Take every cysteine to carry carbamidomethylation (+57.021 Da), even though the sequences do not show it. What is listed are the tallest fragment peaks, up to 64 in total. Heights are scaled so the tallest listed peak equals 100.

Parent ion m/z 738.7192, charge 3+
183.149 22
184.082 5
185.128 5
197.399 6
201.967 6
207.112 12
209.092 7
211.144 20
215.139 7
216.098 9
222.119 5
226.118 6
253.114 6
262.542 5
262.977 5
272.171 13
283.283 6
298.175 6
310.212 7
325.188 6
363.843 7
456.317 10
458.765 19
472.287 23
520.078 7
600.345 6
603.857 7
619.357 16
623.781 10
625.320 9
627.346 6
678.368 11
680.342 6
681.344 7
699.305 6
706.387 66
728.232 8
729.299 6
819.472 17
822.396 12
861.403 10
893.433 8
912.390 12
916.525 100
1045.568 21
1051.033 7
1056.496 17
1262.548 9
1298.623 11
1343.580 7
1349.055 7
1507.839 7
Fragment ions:
m/z 272.171: y2
m/z 472.287: y4
m/z 619.357: y5
m/z 706.387: y6
m/z 819.472: y7
m/z 916.525: y8
m/z 458.765: y8^2
m/z 1045.568: y9
m/z 893.433: b8
m/z 1056.496: b9
m/z 1298.623: b11
m/z 207.112: a2
m/z 183.149: internal PI-28
m/z 211.144: internal PI
m/z 298.175: internal PIS
Proposed peptide: AYKTVNDTYIEPISFTVPR, 99%
Monoisotopic mass: 2213.1368 Da
Precursor mass error: -0.5 ppm
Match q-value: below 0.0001
Organism: Chaetomium thermophilum
Neutral mass: 2213.136 Da
Order not shown by the fragments: A1-T8, T16-V17, P18-R19

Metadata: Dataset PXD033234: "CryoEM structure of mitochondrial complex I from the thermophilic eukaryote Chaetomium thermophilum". The sample is from Thermochaetoides thermophila. Experimental condition: material: purified mitochondrial complex I. The enzyme used for digestion was trypsin. MS instrument: Orbitrap Fusion Lumos | fragmentation: HCD.